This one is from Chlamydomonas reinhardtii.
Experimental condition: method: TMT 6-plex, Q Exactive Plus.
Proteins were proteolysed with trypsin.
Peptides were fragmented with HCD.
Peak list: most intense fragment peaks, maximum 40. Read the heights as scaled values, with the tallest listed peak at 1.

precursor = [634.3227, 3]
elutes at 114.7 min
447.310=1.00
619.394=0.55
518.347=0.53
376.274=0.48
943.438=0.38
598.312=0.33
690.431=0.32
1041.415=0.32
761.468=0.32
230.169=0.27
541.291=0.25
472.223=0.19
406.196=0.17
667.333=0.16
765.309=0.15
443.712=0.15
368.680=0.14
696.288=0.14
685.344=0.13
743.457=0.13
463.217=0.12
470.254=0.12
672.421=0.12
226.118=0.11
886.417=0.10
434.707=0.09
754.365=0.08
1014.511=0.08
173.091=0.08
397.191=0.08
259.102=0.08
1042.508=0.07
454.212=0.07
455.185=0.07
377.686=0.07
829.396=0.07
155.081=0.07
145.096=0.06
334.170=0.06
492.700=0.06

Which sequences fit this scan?
(tmt)-GGGS(ph)AGSSGGGVAATAAK(tmt), very high, 99%

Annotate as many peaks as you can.
- 376.274: y1+
- 447.310: y2+
- 518.347: y3+
- 619.394: y4+
- 690.431: y5+
- 761.468: y6+
- 696.288: b6+
- 1041.415: b11+
- 672.421: y5-H2O+
- 743.457: y6-H2O+
- 470.254: b4-H3PO4+
- 541.291: b5-H3PO4+
- 598.312: b6-H3PO4+
- 685.344: b7-H3PO4+
- 765.309: b7-H2O+
- 829.396: b9-H3PO4+
- 886.417: b10-H3PO4+
- 943.438: b11-H3PO4+
- 1042.508: b12-H3PO4+
- 145.096: int. AT-CO
- 155.081: int. AT-H2O
- 173.091: int. AT
- 259.102: int. SGGG
- 230.169: cleaved tag

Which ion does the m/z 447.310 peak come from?
It is y2+ at m/z 447.310: the last 2 residues (AK), charge 1+.